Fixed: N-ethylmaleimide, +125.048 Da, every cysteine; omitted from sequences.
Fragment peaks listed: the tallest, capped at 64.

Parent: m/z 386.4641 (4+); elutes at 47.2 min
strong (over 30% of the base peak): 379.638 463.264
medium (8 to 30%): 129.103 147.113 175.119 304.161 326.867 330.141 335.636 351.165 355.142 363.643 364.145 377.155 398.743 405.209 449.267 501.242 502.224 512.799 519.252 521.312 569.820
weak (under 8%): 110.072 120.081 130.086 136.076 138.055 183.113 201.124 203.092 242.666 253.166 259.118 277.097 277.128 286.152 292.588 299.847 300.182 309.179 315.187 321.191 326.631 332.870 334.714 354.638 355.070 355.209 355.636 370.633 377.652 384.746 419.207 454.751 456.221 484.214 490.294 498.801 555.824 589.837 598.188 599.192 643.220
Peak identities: 175.119 y1, 304.161 y2, 405.209 y3, 519.252 y4, 334.714 b5^2+, 398.743 b6^2+, 463.264 b7^2+, 309.179 b7^3+, 512.799 b8^2+, 569.820 b9^2+, 286.152 y2-18, 501.242 y4-18, 502.224 y4-17, 253.166 b2-17, 454.751 b7-17^2+
Potential peptides:
- LRELRQEVNTER - 0.99
Error: -0.1 ppm | Bond coverage: 7 of 11 | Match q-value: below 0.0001 | Source protein: Aluminum tubes, isoform G (alt, Q960Y8) | Location: 374-385 | Species: Drosophila melanogaster

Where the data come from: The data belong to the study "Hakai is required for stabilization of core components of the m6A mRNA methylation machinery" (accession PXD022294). Biological source: Drosophila melanogaster. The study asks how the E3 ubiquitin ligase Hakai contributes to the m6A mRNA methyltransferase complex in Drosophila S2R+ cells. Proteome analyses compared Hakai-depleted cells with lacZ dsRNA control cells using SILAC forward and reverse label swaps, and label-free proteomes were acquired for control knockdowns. Sample details: strain: S2R+; material: cells; genotype: control knockdown (lacZ dsRNA). Proteolysis: trypsin. Acquired on Q Exactive Plus with HCD.